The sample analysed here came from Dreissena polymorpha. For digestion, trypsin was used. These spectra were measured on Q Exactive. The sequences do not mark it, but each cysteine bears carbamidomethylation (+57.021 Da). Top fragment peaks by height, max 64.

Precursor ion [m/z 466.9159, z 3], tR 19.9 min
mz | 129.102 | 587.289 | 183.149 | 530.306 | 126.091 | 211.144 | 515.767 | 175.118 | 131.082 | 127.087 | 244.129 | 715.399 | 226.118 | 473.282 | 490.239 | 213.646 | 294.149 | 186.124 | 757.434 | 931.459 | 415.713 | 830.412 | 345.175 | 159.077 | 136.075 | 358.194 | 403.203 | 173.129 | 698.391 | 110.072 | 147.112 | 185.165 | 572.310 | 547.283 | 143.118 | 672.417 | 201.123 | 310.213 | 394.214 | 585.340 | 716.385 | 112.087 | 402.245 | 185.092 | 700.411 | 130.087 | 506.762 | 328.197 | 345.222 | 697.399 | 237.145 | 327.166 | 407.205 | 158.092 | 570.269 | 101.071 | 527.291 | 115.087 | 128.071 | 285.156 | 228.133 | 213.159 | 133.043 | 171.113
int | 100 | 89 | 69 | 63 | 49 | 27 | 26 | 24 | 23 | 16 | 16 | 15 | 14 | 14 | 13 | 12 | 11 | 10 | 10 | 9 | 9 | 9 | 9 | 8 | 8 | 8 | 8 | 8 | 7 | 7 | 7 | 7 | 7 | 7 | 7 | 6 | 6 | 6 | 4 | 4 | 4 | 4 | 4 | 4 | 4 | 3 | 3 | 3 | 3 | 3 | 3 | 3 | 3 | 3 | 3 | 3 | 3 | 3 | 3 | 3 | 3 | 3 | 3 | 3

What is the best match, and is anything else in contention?
  SAPIVTDKPSGGGGR [0.99]

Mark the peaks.
112.087 [Imm-R-NH3] | 131.082 [a2] | 158.092 [y1-NH3] | 159.077 [b2] | 175.118 [y1] | 228.133 [a3] | 294.149 [y7++] | 310.213 [PIV internal] | 327.166 [TDK-H2O internal] | 345.175 [TDK internal] | 358.194 [y8++] | 403.203 [y5] | 415.713 [y9++] | 490.239 [y6] | 506.762 [y11-H2O++] | 515.767 [y11++] | 527.291 [b11++] | 547.283 [b12-NH3++] | 570.269 [y7-NH3] | 572.310 [y12++] | 587.289 [y7] | 830.412 [y9] | 931.459 [y10]

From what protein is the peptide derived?
WH2 domain-containing protein (DPMN_058840, A0A9D4C2V0), residues 59 to 73.

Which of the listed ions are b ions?
b2 and b11.

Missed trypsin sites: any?
Count: 0.